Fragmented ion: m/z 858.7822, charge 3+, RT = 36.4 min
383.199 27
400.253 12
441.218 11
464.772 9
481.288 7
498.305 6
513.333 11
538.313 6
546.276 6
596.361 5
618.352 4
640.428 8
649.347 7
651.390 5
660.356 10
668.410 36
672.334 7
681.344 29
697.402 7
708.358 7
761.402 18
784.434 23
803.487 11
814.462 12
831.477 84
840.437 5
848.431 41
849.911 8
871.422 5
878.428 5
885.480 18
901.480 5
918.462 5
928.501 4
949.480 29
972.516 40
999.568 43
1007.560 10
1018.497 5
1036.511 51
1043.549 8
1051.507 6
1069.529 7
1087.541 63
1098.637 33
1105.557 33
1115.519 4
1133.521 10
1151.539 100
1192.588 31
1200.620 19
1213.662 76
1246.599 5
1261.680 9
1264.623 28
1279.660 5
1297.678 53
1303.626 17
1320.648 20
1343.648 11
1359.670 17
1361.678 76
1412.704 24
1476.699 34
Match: GLAAK(+57.02)GIYPAVDPLDSTSTM(+15.99)LQPR
Probability: 65%
Runners-up: (+57.02)-GLAAKGIYPAVDPLDSTSTM(+15.99)LQPR (confidence 5%)
The fragments leave the site open.
Neutral mass: 2573.325 Da
Peaks accounted for (top candidate):
383.199 27 none
400.253 12 none
441.218 11 none
464.772 9 b9++
481.288 7 none
498.305 6 b5
513.333 11 none
538.313 6 none
546.276 6 none
596.361 5 none
618.352 4 none
640.428 8 none
649.347 7 y12-CH4SO++
651.390 5 b7-NH3
660.356 10 y5
668.410 36 b7
672.334 7 y12-H2O++
681.344 29 y12++
697.402 7 y6-CH4SO
708.358 7 none
761.402 18 y6
784.434 23 y7-CH4SO
803.487 11 none
814.462 12 none
831.477 84 b8
840.437 5 none
848.431 41 y7
849.911 8 none
871.422 5 none
878.428 5 none
885.480 18 y8-CH4SO
901.480 5 none
918.462 5 none
928.501 4 none
949.480 29 y8
972.516 40 y9-CH4SO
999.568 43 b10
1007.560 10 none
1018.497 5 y9-H2O
1036.511 51 y9
1043.549 8 none
1051.507 6 none
1069.529 7 none
1087.541 63 y10-CH4SO
1098.637 33 b11
1105.557 33 none
1115.519 4 none
1133.521 10 y10-H2O
1151.539 100 y10
1192.588 31 none
1200.620 19 b23++
1213.662 76 b12
1246.599 5 y11-H2O
1261.680 9 none
1264.623 28 y11
1279.660 5 none
1297.678 53 y12-CH4SO
1303.626 17 none
1320.648 20 none
1343.648 11 none
1359.670 17 none
1361.678 76 y12
1412.704 24 y13-CH4SO
1476.699 34 y13

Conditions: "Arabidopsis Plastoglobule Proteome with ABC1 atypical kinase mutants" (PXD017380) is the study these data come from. Biological source: Arabidopsis thaliana. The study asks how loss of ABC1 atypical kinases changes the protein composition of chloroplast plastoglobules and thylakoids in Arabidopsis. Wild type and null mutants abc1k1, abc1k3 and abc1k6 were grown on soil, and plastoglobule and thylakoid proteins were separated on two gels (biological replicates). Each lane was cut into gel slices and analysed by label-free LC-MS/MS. Sample details: strain: Col-0; time: 2.5 weeks growth; medium: soil, 16 hour photoperiod. The protease here was trypsin. Data were collected on Q Exactive.